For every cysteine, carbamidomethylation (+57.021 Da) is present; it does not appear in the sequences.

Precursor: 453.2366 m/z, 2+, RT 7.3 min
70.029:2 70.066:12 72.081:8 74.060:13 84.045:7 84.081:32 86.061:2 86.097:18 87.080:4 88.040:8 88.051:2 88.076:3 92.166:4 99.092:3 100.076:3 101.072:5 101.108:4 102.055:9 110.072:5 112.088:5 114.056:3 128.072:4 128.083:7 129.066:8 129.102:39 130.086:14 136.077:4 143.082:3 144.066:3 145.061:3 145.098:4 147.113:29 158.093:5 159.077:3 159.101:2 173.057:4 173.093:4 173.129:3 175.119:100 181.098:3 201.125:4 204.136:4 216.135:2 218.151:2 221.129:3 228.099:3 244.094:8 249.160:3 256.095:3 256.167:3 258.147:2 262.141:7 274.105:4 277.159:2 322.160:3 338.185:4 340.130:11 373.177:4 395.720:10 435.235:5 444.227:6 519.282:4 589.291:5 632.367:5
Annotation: y(1) (147.113); y(2) (262.141); y(4) (519.282); y(5) (632.367); y(7)++ (395.720); b(2) (173.057); b(3) (274.105); b(5)++ (258.147); y(1)-H2O (129.102); y(1)-NH3 (130.086); y(3)-H2O (373.177); b(3)-H2O (256.095); a(1) (88.040); a(2) (145.061); precursor-H2O++ (444.227); T immonium (74.060); E-H2O immonium (84.045); K-NH3 immonium (84.081); L/I immonium (86.097); K immonium (101.108); E immonium (102.055)
Putative IDs:
- DGTLKEDK, high
Modified residues: none
Molecular formula: C37H64N10O16
Mass error: +9.3 ppm
Intensity explained: 45%
Cleavages seen: 7 of 7
Protein match: Microtubule-associated protein 1A (Map1a, Q9QYR6)
Location: 1548-1555
Species: Mus musculus

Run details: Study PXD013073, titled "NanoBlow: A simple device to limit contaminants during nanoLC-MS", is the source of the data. Sample origin: Mus musculus. Conditions of this sample: material: brain tryptic digest; dose: 500 ng peptide injected. Peptides were generated by digestion with trypsin. Instrument: Q Exactive; fragmentation: HCD.